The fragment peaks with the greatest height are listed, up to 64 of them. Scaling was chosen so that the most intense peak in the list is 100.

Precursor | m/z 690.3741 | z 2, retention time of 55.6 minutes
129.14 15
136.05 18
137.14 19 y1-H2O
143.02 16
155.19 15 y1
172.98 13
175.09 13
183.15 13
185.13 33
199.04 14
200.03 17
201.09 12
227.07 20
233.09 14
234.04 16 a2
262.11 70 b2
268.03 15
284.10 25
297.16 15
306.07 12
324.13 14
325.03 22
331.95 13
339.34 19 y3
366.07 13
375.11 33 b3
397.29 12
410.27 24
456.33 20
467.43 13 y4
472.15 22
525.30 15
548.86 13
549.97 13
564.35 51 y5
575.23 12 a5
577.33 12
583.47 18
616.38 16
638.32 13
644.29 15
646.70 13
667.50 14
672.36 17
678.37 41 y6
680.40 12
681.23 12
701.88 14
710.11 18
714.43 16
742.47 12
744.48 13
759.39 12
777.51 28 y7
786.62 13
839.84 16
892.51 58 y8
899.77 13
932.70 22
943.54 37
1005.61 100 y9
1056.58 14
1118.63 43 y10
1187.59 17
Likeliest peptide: TC[Carbamidomethyl]ILDVNPQALK[Label:13C(6)15N(2)]
Certainty: secure
Other possibilities: nothing close
Molecular formula: C53[13C]6H102N14[15N]2O19S; Intensity explained: 39%; Backbone bonds with an ion: 9 of 11; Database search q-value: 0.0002; Source protein: Protein PALS2 (PALS2, Q9NZW5); Location: 431-442; Organism: Homo sapiens; Stretches of unproven order: T1-C2, A10-L11

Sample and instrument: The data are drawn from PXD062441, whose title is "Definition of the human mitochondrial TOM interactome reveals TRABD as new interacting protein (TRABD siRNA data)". Species sampled: Homo sapiens. Sample conditions: strain: HEK293 Flp-In T-REx; material: whole cell lysate; medium: SILAC DMEM high glucose with 10% dialyzed FBS; time: 72 h after siRNA transfection; silac mix: TRABD siRNA versus non-targeting siRNA. The enzyme used for digestion was trypsin. Spectra were recorded on Orbitrap Ascend using HCD fragmentation. Fragments were measured at unit resolution, so match them within 0.5 m/z.